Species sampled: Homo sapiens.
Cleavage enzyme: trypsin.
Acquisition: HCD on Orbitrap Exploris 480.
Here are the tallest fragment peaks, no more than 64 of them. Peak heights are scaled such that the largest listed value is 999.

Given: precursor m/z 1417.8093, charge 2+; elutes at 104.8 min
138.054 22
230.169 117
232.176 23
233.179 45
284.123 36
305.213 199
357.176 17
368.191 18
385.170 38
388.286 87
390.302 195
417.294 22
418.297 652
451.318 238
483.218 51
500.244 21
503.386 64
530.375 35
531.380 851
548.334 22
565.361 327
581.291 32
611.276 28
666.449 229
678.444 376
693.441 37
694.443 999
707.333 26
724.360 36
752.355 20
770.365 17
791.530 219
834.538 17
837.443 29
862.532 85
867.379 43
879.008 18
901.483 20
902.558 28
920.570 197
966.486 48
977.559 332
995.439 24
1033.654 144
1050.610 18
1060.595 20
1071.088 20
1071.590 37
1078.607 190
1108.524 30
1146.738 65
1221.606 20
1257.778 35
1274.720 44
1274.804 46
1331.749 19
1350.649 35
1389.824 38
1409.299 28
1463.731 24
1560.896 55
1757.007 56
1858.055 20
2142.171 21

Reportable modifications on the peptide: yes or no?
Yes. Modification list: a TMTpro tag on the N-terminus and a TMTpro tag on K20.

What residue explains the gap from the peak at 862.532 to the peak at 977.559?
Delta = 115.027; match: aspartate (D) (residue mass 115.027).

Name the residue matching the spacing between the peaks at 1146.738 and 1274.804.
The peaks are 128.066 apart, matching glutamine (Q) with residue mass 128.059.

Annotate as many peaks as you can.
y1+ +K[+304.2071] 451.32
y2+ +N 565.36
y3+ +L 678.44
y4+ +I 791.53
y5+ +E 920.57
y6+ +L 1033.65
y7+ +L 1146.74
y8+ +Q 1274.80
y9+ +D 1389.82
y11+ +GN 1560.90
y13+ +PV 1757.01
y13++ 879.01
y14+ +T 1858.06
y17++ +PAD 1071.09
b1+ +[+304.2071]-L 418.30
b2+ +L 531.38
b3+ +Y 694.44
b5+ +PA 862.53
b6+ +D 977.56
b7+ +T 1078.61
b9+ +PV 1274.72
b10+ +G 1331.75
y2-NH3+ 548.33
y5-H2O+ 902.56
y8-NH3+ 1257.78
b7-H2O+ 1060.60
a1+ 390.30
a2+ 503.39
a3+ 666.45
a5+ 834.54
a7+ 1050.61
prec-NH3++ 1409.30
PAD internal 284.12
DQL internal 357.18
PVGN internal 368.19
PADT internal 385.17
PVGND internal 483.22
PADTPV internal 581.29
PVGNDQ internal 611.28
tag ion 305.21
y17++ isotope 1071.59

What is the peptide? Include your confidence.
[+304.2071]-LLYPADTPVGNDQLLEILNK[+304.2071] [0.99]

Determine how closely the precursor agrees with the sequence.
Taking 1417.8116 as the calculated m/z, the error equals -1.6 ppm.

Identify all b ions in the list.
b1, b2, b3, b5, b6, b7, b9 and b10.

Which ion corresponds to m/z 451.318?
The ion y1+ gives the peak at m/z 451.318; it corresponds to the last residue (K), charge 1+.

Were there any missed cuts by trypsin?
Zero.